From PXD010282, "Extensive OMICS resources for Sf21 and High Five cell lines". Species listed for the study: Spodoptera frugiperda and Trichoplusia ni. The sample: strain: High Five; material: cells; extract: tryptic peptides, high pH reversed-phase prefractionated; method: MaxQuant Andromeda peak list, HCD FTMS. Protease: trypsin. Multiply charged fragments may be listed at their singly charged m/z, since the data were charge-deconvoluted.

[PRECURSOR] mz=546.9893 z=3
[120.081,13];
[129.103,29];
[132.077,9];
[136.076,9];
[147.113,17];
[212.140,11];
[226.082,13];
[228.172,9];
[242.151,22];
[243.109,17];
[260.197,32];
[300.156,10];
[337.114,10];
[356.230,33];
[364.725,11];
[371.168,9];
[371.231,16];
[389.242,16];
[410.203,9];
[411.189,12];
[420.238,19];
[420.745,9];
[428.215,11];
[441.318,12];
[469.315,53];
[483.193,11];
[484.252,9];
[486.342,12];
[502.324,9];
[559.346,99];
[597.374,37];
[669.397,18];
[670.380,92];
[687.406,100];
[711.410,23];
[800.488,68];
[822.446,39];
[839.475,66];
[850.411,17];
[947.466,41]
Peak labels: y(1)-H2O (129.103), y(1) (147.113), b(2) (228.172), int QI (242.151), int QN (243.109), y(2) (260.197), int GIE (300.156), b(3) (356.230), int QNQ (371.168), y(3)-H2O (371.231), y(3) (389.242), b(7)++ (420.238), int QGIE (428.215), a(4) (441.318), b(4) (469.315), int QIQN (484.252), y(4) (502.324), y(5) (559.346), b(5) (597.374), y(6)-H2O (669.397), y(6)-NH3 (670.380), y(6) (687.406), b(6) (711.410), y(7) (800.488), b(7)-NH3 (822.446), b(7) (839.475)
Assignment: KVQIQNQLQGIELK [99%]
Monoisotopic mass: 1637.9465 Da | Error: -0.2 ppm | Bonds covered: 12 of 13 | Source protein: MKI67 FHA domain-interacting nucleolar phosphoprotein (LOC113500530, A0A7E5WAD3) | Measured neutral mass: 1637.946 Da